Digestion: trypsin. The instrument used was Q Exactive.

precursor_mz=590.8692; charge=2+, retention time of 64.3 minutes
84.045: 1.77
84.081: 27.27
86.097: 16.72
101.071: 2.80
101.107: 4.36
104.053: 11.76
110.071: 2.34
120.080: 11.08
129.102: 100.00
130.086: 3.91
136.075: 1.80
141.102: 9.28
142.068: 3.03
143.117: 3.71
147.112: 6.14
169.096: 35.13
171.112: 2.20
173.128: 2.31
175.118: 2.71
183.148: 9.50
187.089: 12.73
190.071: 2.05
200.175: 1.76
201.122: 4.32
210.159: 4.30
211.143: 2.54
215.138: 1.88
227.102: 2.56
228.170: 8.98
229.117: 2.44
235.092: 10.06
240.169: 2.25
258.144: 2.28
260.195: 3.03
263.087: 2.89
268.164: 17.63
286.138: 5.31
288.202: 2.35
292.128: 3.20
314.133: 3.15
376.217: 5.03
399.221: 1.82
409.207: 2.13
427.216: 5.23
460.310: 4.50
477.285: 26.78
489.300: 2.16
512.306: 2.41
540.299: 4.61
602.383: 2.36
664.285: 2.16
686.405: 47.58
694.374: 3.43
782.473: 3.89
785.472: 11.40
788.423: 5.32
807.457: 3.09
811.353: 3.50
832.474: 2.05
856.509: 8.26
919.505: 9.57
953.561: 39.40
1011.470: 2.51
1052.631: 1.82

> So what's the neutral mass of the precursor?
Neutral mass: 1179.724 Da; formula: (m/z − 1.00728) × 2.

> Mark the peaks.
[(84.05, "imm(E-H2O)"), (84.08, "imm(K-NH3)"), (86.10, "imm(L/I)"), (101.11, "a1"), (129.10, "y1-H2O"), (130.09, "y1-NH3"), (147.11, "y1"), (200.18, "a2"), (210.16, "b2-H2O"), (211.14, "b2-NH3"), (228.17, "b2"), (260.20, "y2"), (268.16, "int. VPA"), (314.13, "int. PES"), (427.22, "int. PESL"), (460.31, "y4"), (477.29, "y9++"), (540.30, "int. PESLL"), (686.41, "y6"), (785.47, "y7"), (856.51, "y8"), (953.56, "y9"), (1052.63, "y10")]

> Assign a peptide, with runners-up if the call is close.
KVPAVPESLLK
Confidence in the match: 0.99

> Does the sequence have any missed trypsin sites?
After K1; 1 in total.